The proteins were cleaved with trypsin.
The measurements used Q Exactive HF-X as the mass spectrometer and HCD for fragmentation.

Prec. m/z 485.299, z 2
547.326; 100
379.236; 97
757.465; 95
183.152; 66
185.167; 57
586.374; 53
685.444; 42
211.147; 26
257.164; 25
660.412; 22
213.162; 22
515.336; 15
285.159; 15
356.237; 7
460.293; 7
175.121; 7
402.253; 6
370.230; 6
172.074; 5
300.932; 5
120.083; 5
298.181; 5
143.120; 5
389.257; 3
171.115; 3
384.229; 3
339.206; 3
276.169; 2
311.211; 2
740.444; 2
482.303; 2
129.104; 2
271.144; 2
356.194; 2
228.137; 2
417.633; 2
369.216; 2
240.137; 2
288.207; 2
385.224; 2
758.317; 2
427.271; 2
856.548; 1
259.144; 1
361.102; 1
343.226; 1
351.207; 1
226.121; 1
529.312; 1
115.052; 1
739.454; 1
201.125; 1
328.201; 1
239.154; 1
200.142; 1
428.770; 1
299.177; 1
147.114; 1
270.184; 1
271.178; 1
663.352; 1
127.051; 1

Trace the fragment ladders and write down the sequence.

The precursor ion at m/z 485.299 carries charge 2+, so its neutral mass is 968.583 Da.

y series (read from the C-terminus; start 19.018, water plus a proton):
y1 175.121: +156.103 = R
y2 288.207: +113.086 = L/I
y3 402.253: +114.046 = N
y4 515.336: +113.083 = L/I
y5 586.374: +71.038 = A
y6 685.444: +99.070 = V
Spacing between the final y ion and MH+: 284.15 = a gap that fits F + H, or Q + R (order open)

b ions in order from the N-terminus, measured from a proton (1.007):
b(n) 115.052: +114.045 = a gap consistent with N, or G + G
b(n) 172.074: +57.022 = G
b(n) 285.159: +113.085 = L/I
b(n) 384.229: +99.070 = V

Combined: [gap 114.045]GLVALNLR. These steps give only the mass of each gap. Read L as L or I.

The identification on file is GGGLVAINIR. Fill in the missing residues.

114.045 = GG (calculated 114.043)
Its calculated mass is 968.577 Da, and the precursor gives 968.583.

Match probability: 90%
Fragment annotation: 175.121 is y1 +R | 288.207 is y2 +I | 402.253 is y3 +N | 515.336 is y4 +I | 586.374 is y5 +A | 685.444 is y6 +V | 343.226 is y6(2+) | 115.052 is b2 +GG | 172.074 is b3 +G | 285.159 is b4 +L | 384.229 is b5 +V | 271.178 is y2-17 | 385.224 is y3-17 | 257.164 is a4 | 228.137 is internal GGL | 270.184 is internal GLV | 299.177 is internal AIN